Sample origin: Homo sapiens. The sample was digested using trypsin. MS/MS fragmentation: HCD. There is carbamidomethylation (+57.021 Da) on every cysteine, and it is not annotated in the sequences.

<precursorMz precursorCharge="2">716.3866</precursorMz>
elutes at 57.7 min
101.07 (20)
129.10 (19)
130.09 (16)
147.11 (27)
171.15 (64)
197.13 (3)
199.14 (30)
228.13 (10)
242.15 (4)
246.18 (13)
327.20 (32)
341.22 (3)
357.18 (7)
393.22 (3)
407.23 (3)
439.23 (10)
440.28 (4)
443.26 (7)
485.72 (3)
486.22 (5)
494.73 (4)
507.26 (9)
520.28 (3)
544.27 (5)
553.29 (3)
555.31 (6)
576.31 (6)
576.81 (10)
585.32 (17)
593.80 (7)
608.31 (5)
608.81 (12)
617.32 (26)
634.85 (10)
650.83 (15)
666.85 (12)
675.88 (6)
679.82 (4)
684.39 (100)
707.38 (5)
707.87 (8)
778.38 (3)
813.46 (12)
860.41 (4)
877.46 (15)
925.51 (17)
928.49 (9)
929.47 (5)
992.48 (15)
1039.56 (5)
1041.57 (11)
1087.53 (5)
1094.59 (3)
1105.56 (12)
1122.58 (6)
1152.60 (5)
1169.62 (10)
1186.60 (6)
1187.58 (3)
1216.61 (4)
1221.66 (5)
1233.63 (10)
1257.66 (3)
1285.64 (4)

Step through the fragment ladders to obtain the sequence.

The precursor at m/z 716.3866 with charge 2+ has a neutral mass of 1430.759 Da.

y ions in order from the C-terminus, measured from water plus a proton (19.018):
y1 147.11: +128.09 = K
y2 246.18: +99.07 = V
y3 393.22: +147.04 = M(+15.99)
y4 507.26: +114.04 = N
y6 778.38: +271.12 = tentatively D + R, order unknown
y7 877.46: +99.08 = V
y8 992.48: +115.02 = D
y9 1105.56: +113.08 = L/I
y10 1233.63: +128.07 = Q
From the last y ion up to MH+: 198.14 = maybe V + V

b series, read from the N-terminus, starting from a proton (1.007):
b2 199.14: +198.13 = maybe V + V
b3 327.20: +128.06 = Q
b4 440.28: +113.08 = L/I
b5 555.31: +115.03 = D
b ion 925.51: +370.20 = an unresolved gap
b ion 1039.56: +114.05 = N
b ion 1186.60: +147.04 = M(+15.99)
How far from the last b ion to MH+ minus water? 227.16 = tentatively A + R, or K + V, order unknown

Putting the steps together: <198.13>QLDV<271.12>NM[+15.9949]VK. This is not a full sequence. I and L are not distinguished.

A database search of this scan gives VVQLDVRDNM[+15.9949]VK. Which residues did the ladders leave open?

198.13 Da is VV, whose residues add up to 198.137.
271.12 Da is RD, whose residues add up to 271.128.
Whole peptide: calculated 1430.755 Da, measured 1430.759.

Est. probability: 99%
Assignments: 101.07 immonium Q; 129.10 y1-H2O; 130.09 y1-NH3; 147.11 y1; 171.15 a2; 199.14 b2; 228.13 int(VQ); 242.15 int(QL); 246.18 y2; 327.20 b3; 341.22 int(VQL); 357.18 int(QLD); 393.22 y3; 407.23 y7-CH4SO²⁺; 439.23 y7²⁺; 440.28 b4; 443.26 y4-CH4SO; 507.26 y4; 520.28 b9²⁺; 553.29 y9²⁺; 555.31 b5; 585.32 y10-CH4SO²⁺; 593.80 b10²⁺; 608.31 y10-H2O²⁺; 608.81 y10-NH3²⁺; 617.32 y10²⁺; 634.85 y11-CH4SO²⁺; 666.85 y11²⁺; 684.39 prec-CH4SO²⁺; 707.38 prec-H2O²⁺; 707.87 prec-NH3²⁺; 778.38 y6; 813.46 y7-CH4SO; 877.46 y7; 925.51 b8; 928.49 y8-CH4SO; 992.48 y8; 1039.56 b9; 1041.57 y9-CH4SO; 1105.56 y9; 1122.58 b10-CH4SO; 1169.62 y10-CH4SO; 1186.60 b10; 1221.66 b11-CH4SO; 1233.63 y10; 1257.66 a11; 1285.64 b11